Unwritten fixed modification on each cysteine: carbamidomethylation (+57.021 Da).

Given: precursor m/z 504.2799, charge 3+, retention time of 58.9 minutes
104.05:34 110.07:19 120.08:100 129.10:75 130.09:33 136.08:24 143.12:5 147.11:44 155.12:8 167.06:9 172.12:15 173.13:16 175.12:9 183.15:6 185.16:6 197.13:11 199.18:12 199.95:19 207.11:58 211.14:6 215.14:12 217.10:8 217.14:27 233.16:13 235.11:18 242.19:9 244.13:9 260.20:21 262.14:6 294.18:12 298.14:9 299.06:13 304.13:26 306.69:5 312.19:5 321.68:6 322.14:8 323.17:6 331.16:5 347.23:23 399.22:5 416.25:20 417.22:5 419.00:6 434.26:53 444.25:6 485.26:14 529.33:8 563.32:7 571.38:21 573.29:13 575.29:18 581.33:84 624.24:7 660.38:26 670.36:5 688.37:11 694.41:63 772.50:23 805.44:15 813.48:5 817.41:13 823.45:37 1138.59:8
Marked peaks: [(147.11, "y1 +K"), (260.20, "y2 +L"), (347.23, "y3 +S"), (434.26, "y4 +S"), (581.33, "y5 +F"), (694.41, "y6 +L"), (823.45, "y7 +E"), (1138.59, "y10 +DSI"), (575.29, "b5"), (688.37, "b6 +I"), (817.41, "b7 +E"), (129.10, "y1-H2O"), (130.09, "y1-NH3"), (242.19, "y2-H2O"), (416.25, "y4-H2O"), (563.32, "y5-H2O"), (805.44, "y7-H2O"), (670.36, "b6-H2O"), (217.14, "a2"), (660.38, "a6"), (207.11, "int(FS-CO)"), (217.10, "int(FS-H2O)"), (235.11, "int(FS)"), (244.13, "int(KD)"), (304.13, "int(FSS-H2O)"), (322.14, "int(FSS)"), (331.16, "int(KDS)"), (444.25, "int(LKDS)"), (104.05, "immonium M"), (120.08, "immonium F")]
Top candidate: MLKDSIELFSSLK (prob. 99%)
PTMs: none
Elemental formula: C68H115N15O21S
Calculated monoisotopic mass: 1509.8113 Da
Cleavages seen: 9 of 12
From protein: Ribose/galactose/methyl galactoside import ATP-binding protein (mglA, A0A0B7GQP1)
Protein positions: 118-130
Residues whose order the peaks leave open: M1-K3, D4-S5

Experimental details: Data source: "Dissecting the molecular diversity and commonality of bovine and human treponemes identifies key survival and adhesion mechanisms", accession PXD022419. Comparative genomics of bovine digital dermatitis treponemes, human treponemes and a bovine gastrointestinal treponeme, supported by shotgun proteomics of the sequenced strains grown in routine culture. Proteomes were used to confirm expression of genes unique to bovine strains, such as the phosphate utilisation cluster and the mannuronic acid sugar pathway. The sample: organism: Treponema phagedenis; material: cell pellet. The proteins had been digested by trypsin. What were the spectra measured on? Q Exactive.